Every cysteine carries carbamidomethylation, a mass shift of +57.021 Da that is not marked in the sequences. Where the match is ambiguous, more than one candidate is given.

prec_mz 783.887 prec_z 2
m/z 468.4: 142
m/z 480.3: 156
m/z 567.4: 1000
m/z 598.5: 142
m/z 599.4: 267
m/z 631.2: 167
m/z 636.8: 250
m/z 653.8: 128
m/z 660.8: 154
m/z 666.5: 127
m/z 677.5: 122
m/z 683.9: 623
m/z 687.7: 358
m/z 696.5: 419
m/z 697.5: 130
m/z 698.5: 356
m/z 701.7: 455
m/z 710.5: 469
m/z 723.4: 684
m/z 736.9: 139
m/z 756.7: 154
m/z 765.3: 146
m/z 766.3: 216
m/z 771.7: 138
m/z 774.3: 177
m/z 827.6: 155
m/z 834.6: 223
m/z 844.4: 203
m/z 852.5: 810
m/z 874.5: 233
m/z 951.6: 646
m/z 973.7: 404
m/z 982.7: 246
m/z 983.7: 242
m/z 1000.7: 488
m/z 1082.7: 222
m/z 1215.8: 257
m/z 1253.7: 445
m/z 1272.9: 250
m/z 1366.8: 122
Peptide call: SLLGNMVEGVSKGFE - 99%
Mods: none; Elemental formula: C68H111N17O23S; Intensity explained: 65%; Backbone bonds with an ion: 12 of 14; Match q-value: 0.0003; From protein: Large ribosomal subunit protein uL6 (rplF, P46898); Location: 71-85; Species: Bacillus subtilis; Precursor neutral mass: 1565.759 Da
Peak annotations: 567.4 is y5; 852.5 is y8; 723.4 is y7; 951.6 is y9; 683.9 is y13^2+; 1000.7 is b10; 710.5 is b14^2+; 1253.7 is y12; 698.5 is b7-NH3; 599.4 is b6-NH3; 1215.8 is b12; 1272.9 is b13; 982.7 is b10-H2O; 834.6 is y8-H2O; 1082.7 is y10; 844.4 is b8; 480.3 is y4; 827.6 is b8-NH3; 468.4 is b5-NH3; 666.5 is y6; 1366.8 is y13

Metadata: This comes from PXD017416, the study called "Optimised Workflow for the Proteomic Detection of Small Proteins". Material from Bacillus subtilis subsp. subtilis str. 168 was analysed. The sample: strain: 168 trp+; material: cells (intracellular proteins); extract: Arg-C digest; method: LTQ Orbitrap Elite, CID. Precursor fragmentation: CID. Expect fragment mass errors of up to 0.5 m/z.